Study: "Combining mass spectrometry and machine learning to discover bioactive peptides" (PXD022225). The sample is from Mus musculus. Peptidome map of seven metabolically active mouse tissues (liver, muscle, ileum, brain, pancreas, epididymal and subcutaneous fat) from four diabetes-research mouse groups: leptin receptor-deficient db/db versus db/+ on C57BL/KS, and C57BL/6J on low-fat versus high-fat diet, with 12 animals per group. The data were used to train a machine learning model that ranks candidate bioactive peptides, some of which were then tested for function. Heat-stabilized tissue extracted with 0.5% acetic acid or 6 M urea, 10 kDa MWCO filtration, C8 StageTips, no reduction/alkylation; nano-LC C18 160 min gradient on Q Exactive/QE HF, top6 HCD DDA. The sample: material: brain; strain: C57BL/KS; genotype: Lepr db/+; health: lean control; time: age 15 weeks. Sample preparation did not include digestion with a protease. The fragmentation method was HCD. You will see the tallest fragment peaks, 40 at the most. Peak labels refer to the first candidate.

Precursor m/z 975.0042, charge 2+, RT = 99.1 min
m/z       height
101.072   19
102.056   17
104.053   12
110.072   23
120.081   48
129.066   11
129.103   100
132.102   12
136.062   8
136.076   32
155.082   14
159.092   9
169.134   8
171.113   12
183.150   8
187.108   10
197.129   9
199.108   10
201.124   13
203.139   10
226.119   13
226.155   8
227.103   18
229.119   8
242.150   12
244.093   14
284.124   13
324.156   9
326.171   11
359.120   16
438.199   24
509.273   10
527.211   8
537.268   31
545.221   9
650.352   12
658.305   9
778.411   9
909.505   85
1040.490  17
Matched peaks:
  132.10 y1+
  203.14 y2+
  909.51 y9+
  187.11 b2+
  545.22 b5+
  658.31 b6+
  1040.49 b10+
  242.15 y3-H2O+
  284.12 b3-H2O+
  527.21 b5-H2O+
  324.16 internal PPE
  326.17 internal PEV
  359.12 internal DQD
  438.20 internal PPEN
  537.27 internal PPENV
  650.35 internal PPENVL
  101.07 Q immonium
  102.06 E immonium
Peptide call: SVDQDLGPEVPPENVLGAL
Certainty: 90%
Molecular formula: C85H137N21O31; Monoisotopic mass: 1947.9789 Da; Error: +7.6 ppm; Explained intensity: 45%; Bonds covered: 6 of 18; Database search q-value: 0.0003; Source protein: ProSAAS (Pcsk1n, Q9QXV0); Measured neutral mass: 1947.994 Da; Residues whose order the peaks leave open: S1-V2, D3-D5, G7-V10, P11-G17